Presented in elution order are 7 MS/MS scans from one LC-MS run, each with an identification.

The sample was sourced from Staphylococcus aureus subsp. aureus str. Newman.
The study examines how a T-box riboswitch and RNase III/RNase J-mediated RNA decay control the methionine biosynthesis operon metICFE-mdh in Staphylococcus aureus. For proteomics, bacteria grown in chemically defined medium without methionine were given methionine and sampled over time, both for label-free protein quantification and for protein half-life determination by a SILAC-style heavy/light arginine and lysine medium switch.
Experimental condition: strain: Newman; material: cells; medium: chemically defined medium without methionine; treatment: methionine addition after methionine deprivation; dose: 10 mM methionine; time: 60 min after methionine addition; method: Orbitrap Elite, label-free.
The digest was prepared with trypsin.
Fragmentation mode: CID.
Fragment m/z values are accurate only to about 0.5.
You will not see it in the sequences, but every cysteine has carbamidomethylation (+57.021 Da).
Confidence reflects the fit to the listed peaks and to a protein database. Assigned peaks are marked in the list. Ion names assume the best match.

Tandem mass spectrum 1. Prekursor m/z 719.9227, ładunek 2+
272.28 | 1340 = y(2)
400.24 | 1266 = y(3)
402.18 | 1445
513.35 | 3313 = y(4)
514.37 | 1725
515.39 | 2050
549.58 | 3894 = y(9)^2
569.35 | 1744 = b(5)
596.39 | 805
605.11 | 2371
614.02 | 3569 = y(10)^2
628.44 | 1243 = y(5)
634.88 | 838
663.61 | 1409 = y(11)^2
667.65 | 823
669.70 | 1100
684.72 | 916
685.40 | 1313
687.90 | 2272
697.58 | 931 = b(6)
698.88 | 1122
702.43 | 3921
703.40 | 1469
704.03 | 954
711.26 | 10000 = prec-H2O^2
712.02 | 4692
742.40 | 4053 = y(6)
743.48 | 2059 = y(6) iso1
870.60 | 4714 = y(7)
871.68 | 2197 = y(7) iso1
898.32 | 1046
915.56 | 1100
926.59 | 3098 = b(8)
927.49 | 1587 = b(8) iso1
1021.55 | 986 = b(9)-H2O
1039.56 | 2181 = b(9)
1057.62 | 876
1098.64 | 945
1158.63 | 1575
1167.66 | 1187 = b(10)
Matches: {"LVENIKNDLKPR": 0.85, "LVENIKNDIKPR": 0.15}
The sequence fits with Ile and with Leu.
Molecular formula: C63H111N19O19
Mass error: +0.3 ppm
Matched intensity: 60%
Protein's organism: Staphylococcus aureus
Order not fixed by the main ion series: N4-I5, P11-R12

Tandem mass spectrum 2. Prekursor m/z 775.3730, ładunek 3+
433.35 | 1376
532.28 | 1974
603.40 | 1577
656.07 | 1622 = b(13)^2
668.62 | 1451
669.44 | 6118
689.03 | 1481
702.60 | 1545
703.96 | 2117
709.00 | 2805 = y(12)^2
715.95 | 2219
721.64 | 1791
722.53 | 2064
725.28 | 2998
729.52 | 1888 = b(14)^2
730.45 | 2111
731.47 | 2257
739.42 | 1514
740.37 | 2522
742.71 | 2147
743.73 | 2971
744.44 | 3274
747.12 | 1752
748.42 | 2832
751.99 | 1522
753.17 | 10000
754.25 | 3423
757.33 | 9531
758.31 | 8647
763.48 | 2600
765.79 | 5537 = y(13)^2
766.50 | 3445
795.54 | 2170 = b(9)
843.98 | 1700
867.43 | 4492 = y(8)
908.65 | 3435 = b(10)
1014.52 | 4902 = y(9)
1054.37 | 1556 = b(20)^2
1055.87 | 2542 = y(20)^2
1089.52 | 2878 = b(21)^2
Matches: {"LTGAKPAGVICEIM[Oxidation]NDDGTM[Oxidation]AK": 0.90}
Molecular formula: C95H162N26O35S3
Mass error: +4.9 ppm
Matched intensity: 28%
Protein's organism: Staphylococcus aureus
Order not fixed by the main ion series: L1-T2, G3-V9, C11-I13, N15-M20

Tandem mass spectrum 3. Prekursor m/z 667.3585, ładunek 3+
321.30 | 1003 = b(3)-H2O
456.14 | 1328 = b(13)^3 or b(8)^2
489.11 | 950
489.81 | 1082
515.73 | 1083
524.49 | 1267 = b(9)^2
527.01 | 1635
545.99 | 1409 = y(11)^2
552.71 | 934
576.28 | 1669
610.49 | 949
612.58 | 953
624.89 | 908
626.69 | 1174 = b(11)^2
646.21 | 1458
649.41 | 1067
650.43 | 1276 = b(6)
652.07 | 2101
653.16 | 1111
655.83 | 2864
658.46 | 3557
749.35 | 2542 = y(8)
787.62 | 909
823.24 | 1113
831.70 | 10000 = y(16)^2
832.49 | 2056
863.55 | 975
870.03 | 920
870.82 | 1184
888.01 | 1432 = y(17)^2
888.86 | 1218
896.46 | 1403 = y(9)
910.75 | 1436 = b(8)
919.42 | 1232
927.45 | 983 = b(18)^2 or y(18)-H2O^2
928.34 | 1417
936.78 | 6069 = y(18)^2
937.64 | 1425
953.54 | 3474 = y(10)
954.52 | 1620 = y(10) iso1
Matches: {"KPIPTLFLHGFGGSANSEK": 0.99}
Molecular formula: C92H142N24O26
Mass error: +0.5 ppm
Matched intensity: 51%
Protein's organism: Staphylococcus aureus
Order not fixed by the main ion series: P4-L6, F7-L8, G12-K19

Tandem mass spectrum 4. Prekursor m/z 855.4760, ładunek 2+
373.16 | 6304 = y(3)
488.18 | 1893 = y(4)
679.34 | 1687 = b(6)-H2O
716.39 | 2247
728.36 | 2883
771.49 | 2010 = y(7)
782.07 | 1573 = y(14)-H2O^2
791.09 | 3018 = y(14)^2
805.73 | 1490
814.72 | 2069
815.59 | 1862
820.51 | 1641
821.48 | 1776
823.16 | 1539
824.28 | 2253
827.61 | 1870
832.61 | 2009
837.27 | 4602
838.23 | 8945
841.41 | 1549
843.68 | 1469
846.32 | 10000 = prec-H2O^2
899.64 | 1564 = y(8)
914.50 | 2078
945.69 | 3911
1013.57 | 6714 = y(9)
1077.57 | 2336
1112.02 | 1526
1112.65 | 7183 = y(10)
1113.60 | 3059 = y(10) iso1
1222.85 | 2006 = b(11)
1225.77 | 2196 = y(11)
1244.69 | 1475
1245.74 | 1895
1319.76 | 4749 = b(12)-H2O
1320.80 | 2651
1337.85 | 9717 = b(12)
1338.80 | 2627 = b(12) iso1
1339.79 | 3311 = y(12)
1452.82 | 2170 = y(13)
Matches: {"EKLNIVNQGLLDPEK": 0.99}
Molecular formula: C75H128N20O25
Mass error: +0.9 ppm
Matched intensity: 57%
Protein's organism: Staphylococcus aureus
Order not fixed by the main ion series: G9-L11, P13-K15

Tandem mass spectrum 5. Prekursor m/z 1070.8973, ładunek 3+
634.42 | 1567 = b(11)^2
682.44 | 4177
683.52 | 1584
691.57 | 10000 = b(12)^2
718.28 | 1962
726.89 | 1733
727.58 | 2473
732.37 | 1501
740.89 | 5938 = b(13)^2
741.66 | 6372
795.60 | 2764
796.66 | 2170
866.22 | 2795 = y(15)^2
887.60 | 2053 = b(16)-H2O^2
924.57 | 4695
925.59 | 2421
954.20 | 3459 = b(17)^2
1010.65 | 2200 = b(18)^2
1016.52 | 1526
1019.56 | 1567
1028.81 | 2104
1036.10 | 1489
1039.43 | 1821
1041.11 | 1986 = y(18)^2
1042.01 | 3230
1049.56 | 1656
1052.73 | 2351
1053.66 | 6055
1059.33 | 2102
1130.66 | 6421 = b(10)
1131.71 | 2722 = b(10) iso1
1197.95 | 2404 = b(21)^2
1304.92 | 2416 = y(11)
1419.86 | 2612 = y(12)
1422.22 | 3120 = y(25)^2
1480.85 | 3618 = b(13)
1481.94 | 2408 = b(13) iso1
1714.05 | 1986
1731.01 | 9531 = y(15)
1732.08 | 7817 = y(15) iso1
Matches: {"RPDLTFATLDHNVPTIDIFNIKDEIANK": 0.90}
Molecular formula: C144H228N38O45
Mass error: -0.6 ppm
Matched intensity: 56%
Protein's organism: Staphylococcus aureus
Order not fixed by the main ion series: R1-D3, L4-D10, P14-I16, F19-I21, K22-K28

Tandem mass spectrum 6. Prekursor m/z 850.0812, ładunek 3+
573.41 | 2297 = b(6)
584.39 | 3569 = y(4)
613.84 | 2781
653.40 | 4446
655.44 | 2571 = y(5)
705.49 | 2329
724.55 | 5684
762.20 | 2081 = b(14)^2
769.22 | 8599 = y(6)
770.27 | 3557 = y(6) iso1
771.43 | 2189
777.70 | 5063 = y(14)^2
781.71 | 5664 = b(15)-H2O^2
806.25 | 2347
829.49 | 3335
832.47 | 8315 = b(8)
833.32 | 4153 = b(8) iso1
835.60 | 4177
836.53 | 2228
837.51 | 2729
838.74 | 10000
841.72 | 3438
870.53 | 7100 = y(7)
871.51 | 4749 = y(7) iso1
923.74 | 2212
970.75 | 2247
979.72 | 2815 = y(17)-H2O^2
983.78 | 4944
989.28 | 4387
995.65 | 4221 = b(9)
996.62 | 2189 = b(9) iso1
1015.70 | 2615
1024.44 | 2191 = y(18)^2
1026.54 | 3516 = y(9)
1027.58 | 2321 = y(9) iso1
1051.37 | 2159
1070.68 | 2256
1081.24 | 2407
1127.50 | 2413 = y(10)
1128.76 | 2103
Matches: {"AGLFLAMQYPSEITGVTNADFM[Oxidation]R": 0.90}
Molecular formula: C113H174N28O35S2
Mass error: +3.1 ppm
Matched intensity: 52%
Protein's organism: Staphylococcus aureus
Order not fixed by the main ion series: A1-L5, M7-Q8, P10-I13, G15-V16, D20-R23

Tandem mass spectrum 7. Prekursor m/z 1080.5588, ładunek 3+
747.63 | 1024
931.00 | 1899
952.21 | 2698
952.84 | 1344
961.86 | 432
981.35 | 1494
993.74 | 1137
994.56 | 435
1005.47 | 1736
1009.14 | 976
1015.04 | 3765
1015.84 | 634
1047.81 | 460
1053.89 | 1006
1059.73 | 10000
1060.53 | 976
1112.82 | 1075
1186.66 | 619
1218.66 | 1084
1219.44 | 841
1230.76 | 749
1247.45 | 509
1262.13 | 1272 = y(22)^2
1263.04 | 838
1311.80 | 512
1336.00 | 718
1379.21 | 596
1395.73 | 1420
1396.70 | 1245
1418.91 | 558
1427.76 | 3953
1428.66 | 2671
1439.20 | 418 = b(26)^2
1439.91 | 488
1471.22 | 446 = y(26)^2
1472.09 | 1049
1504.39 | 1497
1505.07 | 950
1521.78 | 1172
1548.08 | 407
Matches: {"VVTSPSFSPDKILGAILFEQTM[Oxidation]DREVESK": 0.90}
Molecular formula: C143H231N35O48S
Mass error: +3.5 ppm
Matched intensity: 4%
Protein's organism: Staphylococcus aureus
Order not fixed by the main ion series: V1-T3, S4-F7, S8-V26, E27-K29